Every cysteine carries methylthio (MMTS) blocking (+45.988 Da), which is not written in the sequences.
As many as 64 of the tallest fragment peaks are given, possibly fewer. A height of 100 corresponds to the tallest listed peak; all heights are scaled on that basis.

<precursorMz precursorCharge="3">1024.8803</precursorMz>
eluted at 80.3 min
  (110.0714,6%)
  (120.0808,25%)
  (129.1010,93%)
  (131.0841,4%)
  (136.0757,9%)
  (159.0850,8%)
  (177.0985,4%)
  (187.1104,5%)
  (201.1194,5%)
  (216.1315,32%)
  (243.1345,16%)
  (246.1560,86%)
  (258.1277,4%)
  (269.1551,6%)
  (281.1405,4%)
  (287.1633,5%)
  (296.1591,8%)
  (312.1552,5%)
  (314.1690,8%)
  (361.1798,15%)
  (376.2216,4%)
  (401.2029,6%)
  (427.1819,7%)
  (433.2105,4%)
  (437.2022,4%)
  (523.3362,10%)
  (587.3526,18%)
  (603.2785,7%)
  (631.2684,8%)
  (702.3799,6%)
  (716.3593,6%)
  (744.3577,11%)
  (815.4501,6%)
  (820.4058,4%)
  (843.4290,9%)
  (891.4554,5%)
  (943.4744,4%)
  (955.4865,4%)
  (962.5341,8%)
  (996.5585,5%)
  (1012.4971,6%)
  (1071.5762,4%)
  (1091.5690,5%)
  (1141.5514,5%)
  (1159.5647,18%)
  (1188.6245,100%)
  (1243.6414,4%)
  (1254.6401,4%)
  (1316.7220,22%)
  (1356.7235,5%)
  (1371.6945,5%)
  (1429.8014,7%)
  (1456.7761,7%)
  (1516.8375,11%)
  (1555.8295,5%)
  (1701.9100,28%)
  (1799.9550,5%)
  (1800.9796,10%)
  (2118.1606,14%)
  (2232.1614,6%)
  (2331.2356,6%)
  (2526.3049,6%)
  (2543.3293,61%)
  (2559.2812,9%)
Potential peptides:
* ELASKPDVDGFLVGGASLKPEFIDIIN[Deamidated]AR 0.99
Molecular formula: C139H222N34O44; Calculated mass: 3071.6179 Da; Precursor error: +0.4 ppm; Cleavages seen: 19 of 28; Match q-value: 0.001; Precursor neutral mass: 3071.619 Da
Explained peaks:
immonium F	120.0808
b2	243.1345
y2	246.1560
b3-H2O	296.1591
internal-PDV	312.1552
b3	314.1690
y3	361.1798
b4	401.2029
internal-PDVD	427.1819
internal-DGFL	433.2105
y5	587.3526
internal-PDVDGF	631.2684
y6	702.3799
y7	815.4501
b9	955.4865
y8	962.5341
b10	1012.4971
y9	1091.5690
b11-H2O	1141.5514
b11	1159.5647
y10	1188.6245
b24 2+	1243.6414
b12-H2O	1254.6401
y11	1316.7220
b26 2+	1356.7235
b13	1371.6945
y12	1429.8014
y13	1516.8375
y16	1701.9100
y17	1800.9796
y20	2118.1606
y24-H2O	2526.3049

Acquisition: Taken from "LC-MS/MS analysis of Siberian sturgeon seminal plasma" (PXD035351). The analysed material came from Acipenser baerii. Seminal plasma by double centrifugation, 3 kDa concentration; TCEP reduction, MMTS alkylation, trypsin digestion, HLB desalting; Evosep One with C18 column, Orbitrap Exploris 480 DDA HCD, four MS1 ranges (350-600, 600-800, 800-1400, 350-1400 m/z). Digestion of the proteins employed trypsin. Mass spectrometer: Orbitrap Exploris 480.